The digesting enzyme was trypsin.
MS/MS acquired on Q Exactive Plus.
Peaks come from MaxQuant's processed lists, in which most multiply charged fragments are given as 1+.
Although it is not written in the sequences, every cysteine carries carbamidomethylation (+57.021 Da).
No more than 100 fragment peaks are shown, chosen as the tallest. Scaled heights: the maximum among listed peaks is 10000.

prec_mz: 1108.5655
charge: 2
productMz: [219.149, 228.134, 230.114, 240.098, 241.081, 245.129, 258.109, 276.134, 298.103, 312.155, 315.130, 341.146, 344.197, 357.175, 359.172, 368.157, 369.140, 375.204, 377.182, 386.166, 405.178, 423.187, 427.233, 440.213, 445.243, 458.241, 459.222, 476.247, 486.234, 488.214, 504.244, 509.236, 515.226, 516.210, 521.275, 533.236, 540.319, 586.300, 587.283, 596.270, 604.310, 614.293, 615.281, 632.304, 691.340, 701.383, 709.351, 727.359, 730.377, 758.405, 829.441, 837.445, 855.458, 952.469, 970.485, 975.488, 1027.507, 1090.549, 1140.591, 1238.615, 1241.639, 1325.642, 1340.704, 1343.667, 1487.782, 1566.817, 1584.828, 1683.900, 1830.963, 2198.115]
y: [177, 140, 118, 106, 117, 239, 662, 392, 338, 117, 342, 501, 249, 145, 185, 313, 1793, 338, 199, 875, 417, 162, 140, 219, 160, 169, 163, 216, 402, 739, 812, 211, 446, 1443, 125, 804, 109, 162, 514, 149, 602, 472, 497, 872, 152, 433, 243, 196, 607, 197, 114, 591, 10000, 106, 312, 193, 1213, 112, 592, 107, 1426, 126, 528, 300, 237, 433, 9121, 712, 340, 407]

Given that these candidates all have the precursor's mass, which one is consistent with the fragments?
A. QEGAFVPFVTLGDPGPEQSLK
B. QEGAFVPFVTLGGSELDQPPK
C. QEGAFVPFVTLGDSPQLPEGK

Result: A, QEGAFVPFVTLGDPGPEQSLK.

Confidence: 0.99
Peak labels: 230.114 [a2+], 240.098 [b2-H2O+], 241.081 [b2-NH3+], 245.129 [int. PF], 258.109 [b2+], 276.134 [int. GAF], 298.103 [b3-NH3+], 315.130 [b3+], 344.197 [int. FVP], 368.157 [b4-H2O+], 369.140 [b4-NH3+], 375.204 [int. GAFV], 386.166 [b4+], 405.178 [int. EGAF], 445.243 [int. PFVT], 509.236 [int. PGPEQ], 515.226 [b5-H2O+], 516.210 [b5-NH3+], 533.236 [b5+], 596.270 [int. PGPEQS], 604.310 [a6+], 614.293 [b6-H2O+], 615.281 [b6-NH3+], 632.304 [b6+], 701.383 [y6+], 758.405 [y7+], 837.445 [y8-H2O+], 855.458 [y8+], 952.469 [y9-H2O+], 970.485 [y9+], 975.488 [b9+], 1027.507 [y10+], 1140.591 [y11+], 1241.639 [y12+], 1340.704 [y13+], 1343.667 [b13-H2O+], 1487.782 [y14+], 1566.817 [y15-H2O+], 1584.828 [y15+], 1683.900 [y16+], 1830.963 [y17+]